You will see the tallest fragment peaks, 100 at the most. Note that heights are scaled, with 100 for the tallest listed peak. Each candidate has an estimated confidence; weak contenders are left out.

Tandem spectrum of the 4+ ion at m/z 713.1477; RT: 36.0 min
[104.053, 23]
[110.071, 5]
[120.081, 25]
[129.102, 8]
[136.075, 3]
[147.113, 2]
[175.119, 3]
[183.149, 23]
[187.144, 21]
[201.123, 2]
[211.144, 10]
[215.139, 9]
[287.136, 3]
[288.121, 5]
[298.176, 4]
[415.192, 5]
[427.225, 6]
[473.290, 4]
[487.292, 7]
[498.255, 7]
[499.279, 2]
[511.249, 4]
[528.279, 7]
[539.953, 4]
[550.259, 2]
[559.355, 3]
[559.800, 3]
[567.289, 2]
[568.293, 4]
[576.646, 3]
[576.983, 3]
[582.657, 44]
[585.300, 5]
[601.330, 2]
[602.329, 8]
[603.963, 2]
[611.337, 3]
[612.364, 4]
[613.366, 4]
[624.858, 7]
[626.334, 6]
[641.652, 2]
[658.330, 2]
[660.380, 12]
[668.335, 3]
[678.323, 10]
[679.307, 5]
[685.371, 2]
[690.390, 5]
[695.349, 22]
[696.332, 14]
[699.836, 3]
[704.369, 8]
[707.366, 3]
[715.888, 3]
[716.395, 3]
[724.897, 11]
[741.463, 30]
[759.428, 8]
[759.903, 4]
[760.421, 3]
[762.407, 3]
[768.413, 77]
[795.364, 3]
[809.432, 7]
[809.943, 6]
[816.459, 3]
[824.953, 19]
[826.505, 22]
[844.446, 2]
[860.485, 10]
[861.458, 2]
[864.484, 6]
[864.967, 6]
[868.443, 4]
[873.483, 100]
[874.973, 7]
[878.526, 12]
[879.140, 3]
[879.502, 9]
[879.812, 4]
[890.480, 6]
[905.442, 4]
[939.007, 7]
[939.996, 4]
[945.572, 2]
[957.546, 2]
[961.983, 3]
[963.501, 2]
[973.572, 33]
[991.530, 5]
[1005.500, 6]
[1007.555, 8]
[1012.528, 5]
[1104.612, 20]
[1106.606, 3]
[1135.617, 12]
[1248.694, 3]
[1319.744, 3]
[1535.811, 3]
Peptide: TLAEKGIIFMPISEAIQEHPELVRK (0.99)
Molecular formula: C129H213N33O37S
Theoretical neutral mass: 2848.5521 Da
Intensity explained: 70%
Bonds covered: 14 of 24
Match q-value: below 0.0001
Order not shown by the fragments: T1-L2, A3-I8, P20-R24
Interpreted peaks:
| m/z | ion |
|---|---|
| 147.113 | y1 |
| 741.463 | y6 |
| 878.526 | y7 |
| 1007.555 | y8 |
| 1135.617 | y9 |
| 1248.694 | y10 |
| 624.858 | y10^2 |
| 1319.744 | y11 |
| 660.380 | y11^2 |
| 724.897 | y12^2 |
| 1535.811 | y13 |
| 768.413 | y13^2 |
| 824.953 | y14^2 |
| 873.483 | y15^2 |
| 582.657 | y15^3 |
| 939.007 | y16^2 |
| 626.334 | y16^3 |
| 1012.528 | y17^2 |
| 879.140 | y23^3 |
| 215.139 | b2 |
| 826.505 | b8 |
| 973.572 | b9 |
| 487.292 | b9^2 |
| 1104.612 | b10 |
| 601.330 | b11^2 |
| 129.102 | y1-H2O |
| 559.800 | y9-NH3^2 |
| 715.888 | y12-H2O^2 |
| 716.395 | y12-NH3^2 |
| 759.903 | y13-NH3^2 |
| 864.484 | y15-H2O^2 |
| 864.967 | y15-NH3^2 |
| 187.144 | a2 |
| 945.572 | a9 |
| 183.149 | int PI-CO |
| 201.123 | int IS |
| 211.144 | int PI |
| 288.121 | int SEA |
| 298.176 | int PIS |
| 498.255 | int PISEA |
| 611.337 | int PISEAI |
| 104.053 | immonium M |
| 110.071 | immonium H |
| 120.081 | immonium F |

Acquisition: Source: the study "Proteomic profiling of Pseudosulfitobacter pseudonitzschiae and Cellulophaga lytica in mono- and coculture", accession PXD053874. Organisms in this study: Cellulophaga lytica and Pseudosulfitobacter pseudonitzschiae. Recorded for this sample: material: cells from agar colonies; medium: RMAR agar (1.2% agar). Cleavage enzyme: trypsin. Instrument used: Orbitrap Exploris 480. Fragmentation used: HCD.